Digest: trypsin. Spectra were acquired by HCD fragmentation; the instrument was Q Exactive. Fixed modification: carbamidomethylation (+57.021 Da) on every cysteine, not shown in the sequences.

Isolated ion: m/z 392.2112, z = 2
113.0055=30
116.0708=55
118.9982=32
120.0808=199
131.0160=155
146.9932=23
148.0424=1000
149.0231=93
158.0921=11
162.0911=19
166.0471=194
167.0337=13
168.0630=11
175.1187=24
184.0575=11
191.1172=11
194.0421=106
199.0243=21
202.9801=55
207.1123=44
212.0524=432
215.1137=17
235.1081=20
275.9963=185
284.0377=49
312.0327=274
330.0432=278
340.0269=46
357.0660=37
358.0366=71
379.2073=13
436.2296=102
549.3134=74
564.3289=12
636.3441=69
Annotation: 120.08 -> immonium F, 158.09 -> y1-NH3, 175.12 -> y1, 207.11 -> a2, 215.11 -> y2-NH3, 235.11 -> b2, 379.21 -> y3, 436.23 -> y4, 549.31 -> y5, 636.34 -> y6
Assignment: FSIGFGR, firm
PTMs: none
Chemical formula: C37H54N10O9
Calculated mass: 782.4075 Da
Precursor error: +0.4 ppm
Share of listed intensity explained: 15%
Bond coverage: 5 of 6
Measured neutral mass: 782.408 Da
Order not shown by the fragments: F5-G6